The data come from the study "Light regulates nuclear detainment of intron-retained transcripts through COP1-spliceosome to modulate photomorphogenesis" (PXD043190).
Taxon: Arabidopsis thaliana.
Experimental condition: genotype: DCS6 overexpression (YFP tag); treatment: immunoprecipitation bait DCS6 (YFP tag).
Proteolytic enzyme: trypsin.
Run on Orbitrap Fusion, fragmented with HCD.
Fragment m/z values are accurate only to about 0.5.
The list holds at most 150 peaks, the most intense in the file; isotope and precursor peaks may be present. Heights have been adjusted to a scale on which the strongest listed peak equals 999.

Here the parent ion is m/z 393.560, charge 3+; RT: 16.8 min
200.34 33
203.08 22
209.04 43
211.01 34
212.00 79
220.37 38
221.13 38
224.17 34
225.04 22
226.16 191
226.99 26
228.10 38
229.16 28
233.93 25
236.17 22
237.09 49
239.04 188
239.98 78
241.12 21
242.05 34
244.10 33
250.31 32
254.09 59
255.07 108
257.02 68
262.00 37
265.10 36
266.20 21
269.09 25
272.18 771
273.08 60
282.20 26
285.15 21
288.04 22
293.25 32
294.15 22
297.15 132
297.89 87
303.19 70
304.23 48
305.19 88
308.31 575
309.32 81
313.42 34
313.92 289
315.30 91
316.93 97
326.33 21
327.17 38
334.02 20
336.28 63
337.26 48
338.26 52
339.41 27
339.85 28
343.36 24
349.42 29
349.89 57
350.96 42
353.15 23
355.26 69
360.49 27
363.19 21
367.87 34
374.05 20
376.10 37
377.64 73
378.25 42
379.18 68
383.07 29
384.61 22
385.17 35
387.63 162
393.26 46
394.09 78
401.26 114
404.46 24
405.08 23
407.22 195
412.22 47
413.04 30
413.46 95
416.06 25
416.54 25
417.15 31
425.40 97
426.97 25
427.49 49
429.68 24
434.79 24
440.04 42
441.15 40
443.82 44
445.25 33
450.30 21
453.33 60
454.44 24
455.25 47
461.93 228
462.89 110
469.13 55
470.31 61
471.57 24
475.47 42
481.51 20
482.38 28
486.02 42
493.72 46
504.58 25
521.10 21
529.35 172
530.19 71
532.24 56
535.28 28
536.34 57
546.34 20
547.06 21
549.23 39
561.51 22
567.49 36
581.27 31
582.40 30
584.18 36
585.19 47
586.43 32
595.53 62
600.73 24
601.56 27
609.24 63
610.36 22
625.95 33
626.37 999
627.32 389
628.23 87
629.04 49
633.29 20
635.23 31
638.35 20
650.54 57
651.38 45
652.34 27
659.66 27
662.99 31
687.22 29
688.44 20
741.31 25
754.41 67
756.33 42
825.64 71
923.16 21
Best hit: QGAPAKPKEPR (prob. 99%)
Elemental formula: C51H87N17O15
Backbone bonds with an ion: 6 of 10
Precursor neutral mass: 1177.658 Da
Order taken from the database: Q1-A3, A5-K6, P10-R11
Fragment annotation:
y2: 272.18
y8+++: 308.31
y5++: 313.92
b7-H2O++: 316.93
prec-H2O+++: 387.63
y3: 401.26
b5-H2O: 407.22
y7++: 413.46
y8++: 461.93
y4: 529.35
y4 13C: 530.19
y5: 626.37
y5 13C: 627.32